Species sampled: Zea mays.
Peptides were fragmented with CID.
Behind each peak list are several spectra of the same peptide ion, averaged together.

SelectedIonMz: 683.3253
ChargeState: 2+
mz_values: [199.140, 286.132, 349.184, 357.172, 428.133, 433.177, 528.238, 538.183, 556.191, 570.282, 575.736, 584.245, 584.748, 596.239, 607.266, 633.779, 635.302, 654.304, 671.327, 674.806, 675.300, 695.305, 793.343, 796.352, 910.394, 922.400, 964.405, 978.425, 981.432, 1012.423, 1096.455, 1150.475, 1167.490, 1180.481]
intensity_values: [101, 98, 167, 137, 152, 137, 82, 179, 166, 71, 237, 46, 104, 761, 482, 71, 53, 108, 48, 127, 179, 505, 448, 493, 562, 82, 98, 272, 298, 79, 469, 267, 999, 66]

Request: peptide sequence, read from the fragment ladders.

The precursor ion at m/z 683.3253 carries charge 2+, so its neutral mass is 1364.636 Da.

y ladder, starting at 19.018 for water plus a proton, read from the C-terminus:
y? 433.177: +414.159 = an unresolved gap
y? 596.239: +163.062 = Y
y? 695.305: +99.066 = V
y? 796.352: +101.047 = T
y? 910.394: +114.042 = N
y? 981.432: +71.038 = A
y? 1096.455: +115.023 = D
y? 1167.490: +71.035 = A
Remainder from the last y ion to MH+: 198.15 = a mass that would fit V + V

The b-ion series, read from the N-terminus, with a start of 1.007 (one proton):
b2 199.140: +198.133 = a mass that would fit V + V
b? 570.282: +371.142 = an unresolved gap
b? 671.327: +101.045 = T

Partial sequence: <gap 198.133>ADANTVY<gap 414.159>.

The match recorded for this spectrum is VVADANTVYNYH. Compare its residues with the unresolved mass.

198.133 = VV (calculated 198.137)
414.159 = NYH (calculated 414.165)
The whole peptide comes to 1364.636 Da, against 1364.636 measured.

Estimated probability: 99%
Labelled peaks: [(199.140, "b2+"), (286.132, "internal-VAD"), (357.172, "internal-VADA"), (433.177, "y3+"), (570.282, "b6+"), (575.736, "y10-NH3++"), (584.245, "y10++"), (596.239, "y4+"), (633.779, "y11++"), (654.304, "b7-NH3+"), (671.327, "b7+"), (674.806, "precursor-NH3++"), (675.300, "precursor-NH3++ M+1"), (695.305, "y5+"), (796.352, "y6+"), (910.394, "y7+"), (964.405, "y8-NH3+"), (981.432, "y8+"), (1096.455, "y9+"), (1150.475, "y10-NH3+"), (1167.490, "y10+")]